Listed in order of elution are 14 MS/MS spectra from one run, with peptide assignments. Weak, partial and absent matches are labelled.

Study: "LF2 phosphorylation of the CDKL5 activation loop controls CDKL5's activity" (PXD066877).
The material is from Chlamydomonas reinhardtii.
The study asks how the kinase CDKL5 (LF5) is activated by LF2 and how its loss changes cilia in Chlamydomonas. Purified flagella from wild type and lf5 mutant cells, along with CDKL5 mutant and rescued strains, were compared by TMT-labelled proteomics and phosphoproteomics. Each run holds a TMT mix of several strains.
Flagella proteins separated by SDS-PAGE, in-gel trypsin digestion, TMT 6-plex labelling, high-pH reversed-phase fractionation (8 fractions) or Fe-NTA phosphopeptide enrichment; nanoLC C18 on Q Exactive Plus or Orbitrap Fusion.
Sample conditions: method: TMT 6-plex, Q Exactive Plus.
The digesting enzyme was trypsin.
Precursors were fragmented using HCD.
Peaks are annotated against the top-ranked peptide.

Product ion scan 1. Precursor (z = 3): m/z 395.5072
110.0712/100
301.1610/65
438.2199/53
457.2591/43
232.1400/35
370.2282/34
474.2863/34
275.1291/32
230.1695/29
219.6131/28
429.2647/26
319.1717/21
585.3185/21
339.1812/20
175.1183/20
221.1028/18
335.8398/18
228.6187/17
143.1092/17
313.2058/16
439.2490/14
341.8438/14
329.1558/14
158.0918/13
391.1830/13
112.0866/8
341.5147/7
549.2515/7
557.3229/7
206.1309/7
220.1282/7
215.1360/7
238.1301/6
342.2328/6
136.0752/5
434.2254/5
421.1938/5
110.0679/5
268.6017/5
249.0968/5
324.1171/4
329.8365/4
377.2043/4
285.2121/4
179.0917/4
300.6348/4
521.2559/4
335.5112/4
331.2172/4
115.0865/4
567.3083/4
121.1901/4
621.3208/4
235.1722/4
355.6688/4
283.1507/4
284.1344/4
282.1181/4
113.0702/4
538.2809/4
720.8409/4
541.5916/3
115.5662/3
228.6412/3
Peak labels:
175.1183,y1
232.1400,y2
268.6017,y4++
377.2043,b1
434.2254,b2
521.2559,b3
158.0918,y1-NH3
301.1610,y3-H3PO4
438.2199,y4-H3PO4
219.6131,y4-H3PO4++
324.1171,y5-NH3++
355.6688,y7-H3PO4++
370.2282,b2-CH4SO
457.2591,b3-CH4SO
585.3185,b4-CH4SO
110.0712,immonium H
112.0866,immonium R-NH3
230.1695,tag ion
Candidates:
#1 [+229.1629]-M[+15.9949]GSQHS[+79.9663]GR - near certain, 99%
Modifications: a TMT 6/10/11-plex tag on the N-terminus, oxidation on M1 and phosphorylation on S6
Calculated mass: 1183.5008 Da

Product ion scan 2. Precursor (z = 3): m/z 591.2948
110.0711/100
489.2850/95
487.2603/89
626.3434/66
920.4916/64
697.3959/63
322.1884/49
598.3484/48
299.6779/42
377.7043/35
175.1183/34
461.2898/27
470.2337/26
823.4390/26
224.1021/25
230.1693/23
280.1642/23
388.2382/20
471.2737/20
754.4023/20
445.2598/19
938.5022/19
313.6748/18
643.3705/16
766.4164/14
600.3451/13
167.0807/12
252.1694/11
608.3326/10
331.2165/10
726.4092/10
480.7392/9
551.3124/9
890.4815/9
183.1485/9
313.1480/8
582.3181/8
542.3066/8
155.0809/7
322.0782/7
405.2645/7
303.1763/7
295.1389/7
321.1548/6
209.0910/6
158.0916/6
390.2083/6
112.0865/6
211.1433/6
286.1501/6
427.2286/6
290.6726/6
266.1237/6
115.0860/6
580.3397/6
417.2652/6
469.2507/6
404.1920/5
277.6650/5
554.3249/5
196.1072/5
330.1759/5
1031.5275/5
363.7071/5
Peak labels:
175.1183,y1
303.1763,y2
390.2083,y3
487.2603,y4
600.3451,y5
697.3959,y6
331.2165,b1
388.2382,b2
489.2850,b3
626.3434,b4
313.6748,b4++
754.4023,b5
377.7043,b5++
158.0916,y1-NH3
286.1501,y2-NH3
469.2507,y4-H2O
470.2337,y4-NH3
766.4164,y7-H3PO4
823.4390,y8-H3PO4
920.4916,y9-H3PO4
471.2737,b3-H2O
608.3326,b4-H2O
461.2898,a3
598.3484,a4
726.4092,a5
155.0809,PG internal
183.1485,PL-CO internal
211.1433,PL internal
266.1237,HQ internal
295.1389,PSQ-H2O internal
313.1480,PSQ internal
322.0782,PGS[+79.9663] internal
110.0711,immonium H
112.0865,immonium R-NH3
230.1693,tag ion
Candidates:
#1 [+229.1629]-TGTHQPGS[+79.9663]PLPSQR - near certain, 99%
Modifications: a TMT 6/10/11-plex tag on the N-terminus and phosphorylation on S8
Calculated mass: 1770.8617 Da

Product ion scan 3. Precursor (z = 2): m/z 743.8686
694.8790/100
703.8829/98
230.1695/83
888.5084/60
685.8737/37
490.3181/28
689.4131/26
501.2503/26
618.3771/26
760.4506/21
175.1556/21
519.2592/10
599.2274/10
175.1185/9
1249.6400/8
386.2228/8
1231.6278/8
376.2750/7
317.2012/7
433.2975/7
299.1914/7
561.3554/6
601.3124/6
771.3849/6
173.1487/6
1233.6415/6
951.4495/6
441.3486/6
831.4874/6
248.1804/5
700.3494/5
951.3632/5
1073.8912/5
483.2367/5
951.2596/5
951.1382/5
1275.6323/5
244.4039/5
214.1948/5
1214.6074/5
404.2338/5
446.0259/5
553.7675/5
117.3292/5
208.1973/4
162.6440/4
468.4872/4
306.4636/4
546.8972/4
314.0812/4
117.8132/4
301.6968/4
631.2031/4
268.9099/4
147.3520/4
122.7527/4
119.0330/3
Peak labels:
376.2750,y1
433.2975,y2
490.3181,y3
561.3554,y4
618.3771,y5
689.4131,y6
760.4506,y7
831.4874,y8
888.5084,y9
317.2012,b1
599.2274,b3
386.2228,b2-H3PO4
501.2503,b3-H3PO4
700.3494,b6-H3PO4
771.3849,b7-H3PO4
694.8790,precursor-H3PO4++
230.1695,tag ion
Candidates:
#1 [+229.1629]-SS[+79.9663]DGAAAGAGGK[+229.1629] - likely, 70%
#2 [+229.1629]-S[+79.9663]SDGAAAGAGGK[+229.1629] - long shot, 30%
These differ only in where the modification sits.

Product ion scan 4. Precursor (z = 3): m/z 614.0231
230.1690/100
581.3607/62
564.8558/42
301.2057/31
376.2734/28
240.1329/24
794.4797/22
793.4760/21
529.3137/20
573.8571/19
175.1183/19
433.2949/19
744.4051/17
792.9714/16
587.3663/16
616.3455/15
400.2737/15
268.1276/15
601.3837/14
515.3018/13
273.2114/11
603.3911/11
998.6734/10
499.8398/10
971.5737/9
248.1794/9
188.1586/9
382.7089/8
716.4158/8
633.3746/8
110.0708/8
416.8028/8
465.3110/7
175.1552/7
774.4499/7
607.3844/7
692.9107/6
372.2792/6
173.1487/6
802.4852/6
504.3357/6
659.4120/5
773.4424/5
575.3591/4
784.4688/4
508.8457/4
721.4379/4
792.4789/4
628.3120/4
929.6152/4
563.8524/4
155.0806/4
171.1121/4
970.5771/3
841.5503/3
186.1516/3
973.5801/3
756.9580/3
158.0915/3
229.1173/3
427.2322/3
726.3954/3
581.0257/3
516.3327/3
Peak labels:
376.2734,y1
416.8028,y3++
301.2057,b1
400.2737,b2
529.3137,b3
616.3455,b4
744.4051,b5
998.6734,y5-H3PO4
499.8398,y5-H3PO4++
607.3844,y7-H3PO4++
721.4379,y9-H3PO4++
726.3954,b5-H2O
273.2114,a1
372.2792,a2
581.3607,precursor-H3PO4+++
230.1690,tag ion
Candidates:
#1 [+229.1629]-AVESQPS[+79.9663]VK[+229.1629]K[+229.1629] - near certain, 99%
Modifications: a TMT 6/10/11-plex tag on the N-terminus, phosphorylation on S7, a TMT 6/10/11-plex tag on K9 and a TMT 6/10/11-plex tag on K10
Calculated mass: 1839.0476 Da

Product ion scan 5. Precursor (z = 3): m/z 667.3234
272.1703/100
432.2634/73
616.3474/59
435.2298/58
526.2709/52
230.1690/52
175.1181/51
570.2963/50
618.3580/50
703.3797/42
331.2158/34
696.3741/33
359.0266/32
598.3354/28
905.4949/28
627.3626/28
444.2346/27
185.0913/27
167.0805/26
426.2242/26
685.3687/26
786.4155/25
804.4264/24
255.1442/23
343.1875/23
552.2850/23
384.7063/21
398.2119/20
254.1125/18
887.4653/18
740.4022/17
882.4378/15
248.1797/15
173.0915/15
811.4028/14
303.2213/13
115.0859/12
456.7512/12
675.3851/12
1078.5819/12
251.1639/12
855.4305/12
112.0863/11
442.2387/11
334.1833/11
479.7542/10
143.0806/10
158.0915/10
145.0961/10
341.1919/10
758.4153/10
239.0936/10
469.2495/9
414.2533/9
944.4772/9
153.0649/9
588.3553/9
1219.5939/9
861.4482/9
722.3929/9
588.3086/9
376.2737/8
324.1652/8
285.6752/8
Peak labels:
175.1181,y1
272.1703,y2
331.2158,b1
432.2634,b2
616.3474,b4
703.3797,b5
804.4264,b6
1219.5939,b11
158.0915,y1-NH3
255.1442,y2-NH3
341.1919,y3-H3PO4
442.2387,y4-H3PO4
570.2963,y6-H3PO4
740.4022,y8-H3PO4
855.4305,y9-H3PO4
414.2533,b2-H2O
598.3354,b4-H2O
685.3687,b5-H2O
786.4155,b6-H2O
887.4653,b7-H2O
303.2213,a1
588.3553,a4
675.3851,a5
115.0859,AA-CO internal
143.0806,AA internal
145.0961,TA-CO internal
167.0805,PS-H2O internal
173.0915,TA internal
185.0913,PS internal
112.0863,immonium R-NH3
230.1690,tag ion
Candidates:
#1 [+229.1629]-TTPSSTTAADGLGATS[+79.9663]PR - very likely, 95%
Modifications: a TMT 6/10/11-plex tag on the N-terminus and phosphorylation on S16
Calculated mass: 1998.9462 Da

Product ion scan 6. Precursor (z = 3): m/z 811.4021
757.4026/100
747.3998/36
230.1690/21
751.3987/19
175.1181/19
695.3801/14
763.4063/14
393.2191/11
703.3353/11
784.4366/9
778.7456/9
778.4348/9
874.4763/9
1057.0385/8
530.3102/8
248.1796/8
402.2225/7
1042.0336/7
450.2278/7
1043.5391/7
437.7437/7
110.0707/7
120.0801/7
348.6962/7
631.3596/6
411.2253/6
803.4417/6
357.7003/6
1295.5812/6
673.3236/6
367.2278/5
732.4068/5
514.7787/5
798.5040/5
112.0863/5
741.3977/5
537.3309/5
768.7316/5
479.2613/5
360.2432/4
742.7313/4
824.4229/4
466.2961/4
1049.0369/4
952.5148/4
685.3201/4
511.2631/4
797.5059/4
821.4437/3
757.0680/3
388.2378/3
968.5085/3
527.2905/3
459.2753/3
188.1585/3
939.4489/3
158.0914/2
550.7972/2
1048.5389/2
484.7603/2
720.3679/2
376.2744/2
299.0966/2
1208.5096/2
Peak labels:
175.1181,y1
450.2278,y4
388.2378,b2
459.2753,b3
530.3102,b4
631.3596,b5
732.4068,b6
803.4417,b7
874.4763,b8
158.0914,y1-NH3
703.3353,y7-H3PO4
550.7972,y10-H3PO4++
360.2432,a2
112.0863,immonium R-NH3
230.1690,tag ion
Candidates:
#1 [+229.1629]-GTAATTAAM[+15.9949]AAALQRPSS[+79.9663]SSTR - toss-up, 55%
#2 [+229.1629]-GTAATTAAM[+15.9949]AAALQRPS[+79.9663]SSSTR - long shot, 30%
These differ only in where the modification sits.

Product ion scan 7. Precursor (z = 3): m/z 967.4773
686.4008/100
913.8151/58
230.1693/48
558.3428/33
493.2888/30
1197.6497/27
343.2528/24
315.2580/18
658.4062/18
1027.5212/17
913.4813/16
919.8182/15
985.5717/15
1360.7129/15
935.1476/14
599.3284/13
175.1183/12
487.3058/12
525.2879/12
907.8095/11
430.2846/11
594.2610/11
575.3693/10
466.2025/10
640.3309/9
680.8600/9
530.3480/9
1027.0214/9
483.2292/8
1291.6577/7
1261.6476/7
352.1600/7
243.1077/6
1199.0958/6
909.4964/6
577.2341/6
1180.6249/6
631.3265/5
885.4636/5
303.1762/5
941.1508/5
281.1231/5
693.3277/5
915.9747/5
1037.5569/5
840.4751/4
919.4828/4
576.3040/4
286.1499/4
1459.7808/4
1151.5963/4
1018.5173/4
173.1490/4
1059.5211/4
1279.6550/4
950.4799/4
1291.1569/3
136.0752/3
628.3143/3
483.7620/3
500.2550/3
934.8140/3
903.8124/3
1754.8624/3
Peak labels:
175.1183,y1
303.1762,y2
525.2879,y6++
1261.6476,y8
631.3265,y8++
343.2528,b1
430.2846,b2
487.3058,b3
558.3428,b4
686.4008,b5
840.4751,b7
286.1499,y2-NH3
500.2550,y4-CH4SO
628.3143,y5-CH4SO
985.5717,y6-CH4SO
493.2888,y6-CH4SO++
1197.6497,y8-CH4SO
599.3284,y8-CH4SO++
1360.7129,y9-CH4SO
1459.7808,y10-CH4SO
909.4964,b8-H3PO4
1037.5569,b10-H3PO4
1151.5963,b11-H3PO4
1279.6550,b12-H3PO4
315.2580,a1
530.3480,a4
658.4062,a5
934.8140,precursor-H3PO4+++
243.1077,GAN internal
136.0752,immonium Y
230.1693,tag ion
Candidates:
#1 [+229.1629]-ISGAQPGS[+79.9663]GANQVYPDK[+229.1629]QNM[+15.9949]QR - near certain, 99%
Modifications: a TMT 6/10/11-plex tag on the N-terminus, phosphorylation on S8, a TMT 6/10/11-plex tag on K17 and oxidation on M20
Calculated mass: 2899.4054 Da

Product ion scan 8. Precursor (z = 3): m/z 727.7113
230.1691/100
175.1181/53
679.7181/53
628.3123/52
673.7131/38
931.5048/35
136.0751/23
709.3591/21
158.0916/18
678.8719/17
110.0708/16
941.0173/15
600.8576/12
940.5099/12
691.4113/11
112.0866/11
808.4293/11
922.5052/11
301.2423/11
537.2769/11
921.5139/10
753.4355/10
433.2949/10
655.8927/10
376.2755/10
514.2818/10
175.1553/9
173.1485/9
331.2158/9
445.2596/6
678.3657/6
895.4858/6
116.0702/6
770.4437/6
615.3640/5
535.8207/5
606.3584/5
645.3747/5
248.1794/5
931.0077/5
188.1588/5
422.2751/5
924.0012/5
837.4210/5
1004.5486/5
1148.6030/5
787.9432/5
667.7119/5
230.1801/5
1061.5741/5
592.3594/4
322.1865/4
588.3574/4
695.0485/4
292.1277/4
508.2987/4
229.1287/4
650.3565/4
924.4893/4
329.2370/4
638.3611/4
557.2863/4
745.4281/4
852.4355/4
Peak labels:
175.1181,y1
537.2769,y5
709.3591,y7
808.4293,y8
921.5139,y9
331.2158,b1
445.2596,b2
557.2863,b6++
158.0916,y1-NH3
229.1287,y2-NH3
1004.5486,y10-CH4SO
1061.5741,y11-CH4SO
1148.6030,y12-CH4SO
514.2818,b3-H3PO4
508.2987,b6-H3PO4++
638.3611,b8-H3PO4++
695.0485,precursor-H3PO4+++
292.1277,GYA internal
112.0866,immonium R-NH3
136.0751,immonium Y
230.1691,tag ion
Candidates:
#1 [+229.1629]-TNS[+79.9663]K[+229.1629]SGM[+15.9949]LVATGYAAR - likely, 70%
#2 [+229.1629]-TNSK[+229.1629]S[+79.9663]GM[+15.9949]LVATGYAAR - long shot, 30%
These differ only in where the modification sits.

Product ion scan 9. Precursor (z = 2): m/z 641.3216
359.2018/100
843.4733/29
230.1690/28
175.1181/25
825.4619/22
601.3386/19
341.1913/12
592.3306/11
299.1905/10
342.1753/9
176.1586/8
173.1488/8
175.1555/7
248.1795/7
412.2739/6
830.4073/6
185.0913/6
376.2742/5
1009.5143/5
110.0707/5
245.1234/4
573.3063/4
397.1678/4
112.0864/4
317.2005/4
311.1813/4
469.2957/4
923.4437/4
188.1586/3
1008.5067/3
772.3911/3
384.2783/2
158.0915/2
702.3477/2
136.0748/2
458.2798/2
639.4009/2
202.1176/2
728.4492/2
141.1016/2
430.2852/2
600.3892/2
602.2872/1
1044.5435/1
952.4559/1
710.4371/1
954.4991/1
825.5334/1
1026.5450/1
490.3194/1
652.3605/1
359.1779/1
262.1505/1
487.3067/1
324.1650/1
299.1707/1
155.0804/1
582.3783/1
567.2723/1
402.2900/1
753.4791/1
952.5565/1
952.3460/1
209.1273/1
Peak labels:
175.1181,y1
262.1505,y2
359.2018,y3
602.2872,y6
772.3911,y8
397.1678,b1
567.2723,b3
923.4437,b7
158.0915,y1-NH3
245.1234,y2-NH3
341.1913,y3-H2O
342.1753,y3-NH3
412.2739,b2-H3PO4
469.2957,b3-H3PO4
582.3783,b4-H3PO4
639.4009,b5-H3PO4
710.4371,b6-H3PO4
825.4619,b7-H3PO4
592.3306,precursor-H3PO4++
185.0913,PS internal
299.1707,GLGA internal
112.0864,immonium R-NH3
230.1690,tag ion
Candidates:
#1 [+229.1629]-S[+79.9663]LGLGADPSR - near certain, 99%
Modifications: a TMT 6/10/11-plex tag on the N-terminus and phosphorylation on S1
Calculated mass: 1280.6329 Da

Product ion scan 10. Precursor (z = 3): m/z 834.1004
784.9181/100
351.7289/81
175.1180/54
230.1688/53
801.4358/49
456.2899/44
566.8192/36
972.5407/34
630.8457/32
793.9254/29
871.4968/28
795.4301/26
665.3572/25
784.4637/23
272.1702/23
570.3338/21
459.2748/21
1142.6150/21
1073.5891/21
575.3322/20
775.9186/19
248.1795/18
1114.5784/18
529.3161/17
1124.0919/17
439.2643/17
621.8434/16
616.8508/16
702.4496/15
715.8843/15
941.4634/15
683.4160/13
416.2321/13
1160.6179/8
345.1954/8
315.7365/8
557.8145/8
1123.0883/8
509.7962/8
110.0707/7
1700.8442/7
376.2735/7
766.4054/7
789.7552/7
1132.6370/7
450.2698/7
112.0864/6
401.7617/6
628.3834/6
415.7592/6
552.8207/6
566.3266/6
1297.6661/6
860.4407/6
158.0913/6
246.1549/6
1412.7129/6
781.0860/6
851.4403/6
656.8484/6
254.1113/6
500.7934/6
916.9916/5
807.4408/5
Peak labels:
175.1180,y1
246.1549,y2
456.2899,y4
570.3338,y5
683.4160,y6
784.4637,y7
871.4968,y8
972.5407,y9
1073.5891,y10
702.4496,b2
351.7289,b2++
415.7592,b4++
459.2748,b5++
509.7962,b6++
1132.6370,b7
566.8192,b7++
630.8457,b8++
158.0913,y1-NH3
439.2643,y4-NH3
1142.6150,y11-H3PO4
1700.8442,y17-H3PO4
450.2698,b5-H2O++
500.7934,b6-H2O++
557.8145,b7-H2O++
621.8434,b8-H2O++
665.3572,b9-H3PO4++
715.8843,b10-H3PO4++
766.4054,b11-H3PO4++
860.4407,b13-H3PO4++
916.9916,b14-H3PO4++
801.4358,precursor-H3PO4+++
112.0864,immonium R-NH3
230.1688,tag ion
Candidates:
#1 [+229.1629]-K[+229.1629]DGASTNQS[+79.9663]TTSTLNPLAR - likely, 65%
#2 [+229.1629]-K[+229.1629]DGAS[+79.9663]TNQSTTSTLNPLAR - long shot, 20%
#3 [+229.1629]-K[+229.1629]DGAST[+79.9663]NQSTTSTLNPLAR - long shot, 10%
These differ only in where the modification sits.

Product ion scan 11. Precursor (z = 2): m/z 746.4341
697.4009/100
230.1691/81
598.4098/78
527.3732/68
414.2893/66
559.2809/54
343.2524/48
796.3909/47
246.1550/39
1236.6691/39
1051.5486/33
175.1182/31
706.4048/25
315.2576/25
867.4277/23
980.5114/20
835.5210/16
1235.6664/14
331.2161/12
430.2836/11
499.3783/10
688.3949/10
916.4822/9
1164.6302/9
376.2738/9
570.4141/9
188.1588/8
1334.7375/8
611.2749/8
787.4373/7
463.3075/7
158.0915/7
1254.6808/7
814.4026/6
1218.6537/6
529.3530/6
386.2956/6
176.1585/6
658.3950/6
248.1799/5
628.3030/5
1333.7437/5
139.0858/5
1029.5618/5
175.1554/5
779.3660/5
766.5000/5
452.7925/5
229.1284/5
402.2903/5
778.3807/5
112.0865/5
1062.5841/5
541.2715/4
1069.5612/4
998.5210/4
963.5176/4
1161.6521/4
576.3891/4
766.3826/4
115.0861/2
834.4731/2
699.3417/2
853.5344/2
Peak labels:
376.2738,y1
463.3075,y2
576.3891,y3
834.4731,y5
963.5176,y6
1062.5841,y7
1161.6521,y8
331.2161,b1
430.2836,b2
529.3530,b3
658.3950,b4
787.4373,b5
916.4822,b6
1029.5618,b7
402.2903,a2
230.1691,tag ion
Candidates:
#1 [+229.1629]-TVVEEELSK[+229.1629] - very likely, 90%
Modifications: a TMT 6/10/11-plex tag on the N-terminus and a TMT 6/10/11-plex tag on K9
Calculated mass: 1490.8598 Da

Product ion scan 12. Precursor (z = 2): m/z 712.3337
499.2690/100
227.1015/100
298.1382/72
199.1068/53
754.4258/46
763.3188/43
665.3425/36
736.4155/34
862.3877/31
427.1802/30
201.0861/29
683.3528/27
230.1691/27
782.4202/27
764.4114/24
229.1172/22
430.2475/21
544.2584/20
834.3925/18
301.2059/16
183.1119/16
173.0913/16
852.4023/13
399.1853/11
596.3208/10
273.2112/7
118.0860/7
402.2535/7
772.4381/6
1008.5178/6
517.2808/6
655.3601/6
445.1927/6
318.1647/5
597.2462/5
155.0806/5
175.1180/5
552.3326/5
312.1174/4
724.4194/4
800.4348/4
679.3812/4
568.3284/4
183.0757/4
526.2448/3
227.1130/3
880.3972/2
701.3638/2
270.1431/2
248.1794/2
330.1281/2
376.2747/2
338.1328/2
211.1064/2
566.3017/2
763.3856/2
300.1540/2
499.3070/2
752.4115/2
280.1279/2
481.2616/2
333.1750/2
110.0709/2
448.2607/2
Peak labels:
118.0860,y1
318.1647,y3
544.2584,y5
301.2059,b1
430.2475,b2
597.2462,b3
880.3972,b6
229.1172,y2-H2O
300.1540,y3-H2O
526.2448,y5-H2O
499.2690,b3-H3PO4
596.3208,b4-H3PO4
683.3528,b5-H3PO4
763.3188,b5-H2O
782.4202,b6-H3PO4
862.3877,b6-H2O
1008.5178,b8-H3PO4
273.2112,a1
402.2535,a2
852.4023,a6
280.1279,PEA-H2O internal
298.1382,PEA internal
312.1174,EAE-H2O internal
330.1281,EAE internal
427.1802,PEAE internal
230.1691,tag ion
Candidates:
#1 [+229.1629]-AES[+79.9663]PSVPEAEV - near certain, 99%
Modifications: a TMT 6/10/11-plex tag on the N-terminus and phosphorylation on S3
Calculated mass: 1422.6482 Da

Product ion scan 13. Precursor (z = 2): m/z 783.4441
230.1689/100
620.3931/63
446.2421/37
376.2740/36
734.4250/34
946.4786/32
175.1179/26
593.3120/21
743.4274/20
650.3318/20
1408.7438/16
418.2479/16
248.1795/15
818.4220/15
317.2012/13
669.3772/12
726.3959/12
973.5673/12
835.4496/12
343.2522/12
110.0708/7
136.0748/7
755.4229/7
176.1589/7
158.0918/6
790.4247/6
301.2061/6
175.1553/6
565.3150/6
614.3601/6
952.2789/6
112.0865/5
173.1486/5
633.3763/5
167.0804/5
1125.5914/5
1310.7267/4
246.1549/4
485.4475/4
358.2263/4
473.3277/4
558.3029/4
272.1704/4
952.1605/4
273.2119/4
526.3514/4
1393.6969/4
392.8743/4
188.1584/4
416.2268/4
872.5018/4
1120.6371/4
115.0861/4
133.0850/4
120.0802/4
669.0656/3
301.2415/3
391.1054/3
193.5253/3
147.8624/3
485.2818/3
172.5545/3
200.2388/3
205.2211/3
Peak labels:
376.2740,y1
620.3931,y3
973.5673,y7
1120.6371,y8
317.2012,b1
446.2421,b2
593.3120,b3
650.3318,b4
818.4220,b6
946.4786,b7
418.2479,a2
565.3150,a3
790.4247,a6
120.0802,immonium F
230.1689,tag ion
Candidates:
#1 [+229.1629]-SEFGPAQPFK[+229.1629] - near certain, 98%
Modifications: a TMT 6/10/11-plex tag on the N-terminus and a TMT 6/10/11-plex tag on K10
Calculated mass: 1564.8655 Da

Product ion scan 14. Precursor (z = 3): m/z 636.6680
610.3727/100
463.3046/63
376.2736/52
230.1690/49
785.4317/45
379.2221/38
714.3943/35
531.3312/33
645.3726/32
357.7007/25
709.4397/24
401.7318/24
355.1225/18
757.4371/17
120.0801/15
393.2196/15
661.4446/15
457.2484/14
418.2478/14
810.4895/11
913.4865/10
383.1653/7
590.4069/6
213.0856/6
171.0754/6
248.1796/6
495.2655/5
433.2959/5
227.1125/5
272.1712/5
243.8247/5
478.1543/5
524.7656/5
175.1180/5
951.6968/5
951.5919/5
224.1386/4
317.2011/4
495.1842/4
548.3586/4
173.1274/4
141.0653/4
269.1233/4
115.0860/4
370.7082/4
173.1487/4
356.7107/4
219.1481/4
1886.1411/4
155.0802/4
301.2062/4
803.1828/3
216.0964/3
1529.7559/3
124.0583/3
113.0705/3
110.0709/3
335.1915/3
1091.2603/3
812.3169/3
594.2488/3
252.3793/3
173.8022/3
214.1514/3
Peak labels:
376.2736,y1
463.3046,y2
610.3727,y3
709.4397,y4
810.4895,y5
317.2011,b1
418.2478,b2
531.3312,b3
645.3726,b4
714.3943,b5-H3PO4
785.4317,b6-H3PO4
913.4865,b7-H3PO4
216.0964,QS internal
120.0801,immonium F
230.1690,tag ion
Candidates:
#1 [+229.1629]-STLNS[+79.9663]AQSTVFSK[+229.1629] - near certain, 99%
Modifications: a TMT 6/10/11-plex tag on the N-terminus, phosphorylation on S5 and a TMT 6/10/11-plex tag on K13
Calculated mass: 1906.9807 Da